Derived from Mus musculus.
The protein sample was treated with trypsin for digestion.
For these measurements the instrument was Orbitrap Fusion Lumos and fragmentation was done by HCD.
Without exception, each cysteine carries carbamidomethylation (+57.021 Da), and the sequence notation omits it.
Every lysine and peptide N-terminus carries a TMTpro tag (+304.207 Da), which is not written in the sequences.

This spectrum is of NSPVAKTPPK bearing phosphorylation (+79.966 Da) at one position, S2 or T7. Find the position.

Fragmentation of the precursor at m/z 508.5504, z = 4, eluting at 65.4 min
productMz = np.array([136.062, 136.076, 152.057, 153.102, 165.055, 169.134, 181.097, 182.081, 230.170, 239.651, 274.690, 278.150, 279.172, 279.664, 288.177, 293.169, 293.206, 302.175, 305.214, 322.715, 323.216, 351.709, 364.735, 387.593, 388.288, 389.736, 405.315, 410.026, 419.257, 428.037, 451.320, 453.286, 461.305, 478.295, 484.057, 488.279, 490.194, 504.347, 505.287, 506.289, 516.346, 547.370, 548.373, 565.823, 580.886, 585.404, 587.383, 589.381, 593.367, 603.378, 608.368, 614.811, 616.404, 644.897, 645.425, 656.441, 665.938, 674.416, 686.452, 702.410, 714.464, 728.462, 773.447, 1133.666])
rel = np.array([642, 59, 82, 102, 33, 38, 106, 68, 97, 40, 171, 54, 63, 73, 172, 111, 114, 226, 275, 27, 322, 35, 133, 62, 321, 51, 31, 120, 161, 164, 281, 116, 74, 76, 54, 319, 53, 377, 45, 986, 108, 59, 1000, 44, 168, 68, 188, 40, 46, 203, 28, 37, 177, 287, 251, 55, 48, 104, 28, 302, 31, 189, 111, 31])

NSPVAKT(+79.97)PPK, with T7 as the site. Placement on T7 fits b2 at 506.289, b6(2+) at 603.378 and b4 at 702.410; placement on S2 does not.

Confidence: confident
Peak labels:
548.373 y2
506.289 b2
504.347 int AK
323.216 y3(2+)
488.279 b2-H2O
702.410 b4
644.897 b7-H3PO4(2+)
451.320 y1
305.214 cleaved tag
645.425 y3
603.378 b6(2+)
728.462 y4-H3PO4
616.404 y6-H3PO4(2+)
274.690 y2(2+)
580.886 y5-H3PO4(2+)
419.257 b1
364.735 y4-H3PO4(2+)
773.447 b5
674.416 a4
478.295 a2
484.057 prec-H3PO4(4+)
665.938 y7-H3PO4(2+)
714.464 y8-H3PO4(2+)